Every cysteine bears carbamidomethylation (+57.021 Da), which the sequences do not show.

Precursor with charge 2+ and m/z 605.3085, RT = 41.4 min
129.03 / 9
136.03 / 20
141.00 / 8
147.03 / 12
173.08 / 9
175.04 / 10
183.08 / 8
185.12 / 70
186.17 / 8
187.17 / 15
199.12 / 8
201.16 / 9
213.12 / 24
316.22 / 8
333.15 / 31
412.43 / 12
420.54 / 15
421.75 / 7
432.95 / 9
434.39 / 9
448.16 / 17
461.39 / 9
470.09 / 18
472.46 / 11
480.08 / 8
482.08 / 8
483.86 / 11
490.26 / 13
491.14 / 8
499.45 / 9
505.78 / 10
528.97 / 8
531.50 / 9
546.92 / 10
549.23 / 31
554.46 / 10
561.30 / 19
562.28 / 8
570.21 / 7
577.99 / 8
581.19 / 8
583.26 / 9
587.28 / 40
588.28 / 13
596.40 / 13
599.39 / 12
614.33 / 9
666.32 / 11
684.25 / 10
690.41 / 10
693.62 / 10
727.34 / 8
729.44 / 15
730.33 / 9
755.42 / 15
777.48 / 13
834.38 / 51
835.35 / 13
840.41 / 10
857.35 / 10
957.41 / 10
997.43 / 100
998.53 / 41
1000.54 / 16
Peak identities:
175.04	y1 +R
333.15	y3 +GT
448.16	y4 +D
561.30	y5 +L
690.41	y6 +E
777.48	y7 +S
834.38	y8 +G
997.43	y9 +Y
499.45	y9²⁺
213.12	b2 +VI
185.12	a2
596.40	parent-H2O²⁺
136.03	immonium Y
562.28	y5 isotope
835.35	y8 isotope
998.53	y9 isotope
ID: VIYGSELDGTR (confidence 99%)
PTMs: none
Molecular formula: C52H84N14O19
Theoretical neutral mass: 1208.6037 Da
Intensity explained: 45%
Backbone bonds with an ion: 8 of 10
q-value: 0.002
Neutral mass: 1208.602 Da

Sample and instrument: Peptides were produced with trypsin as the protease. For these measurements the instrument was Orbitrap Fusion and fragmentation was done by HCD. Fragments were measured at unit resolution, so match them within 0.5 m/z.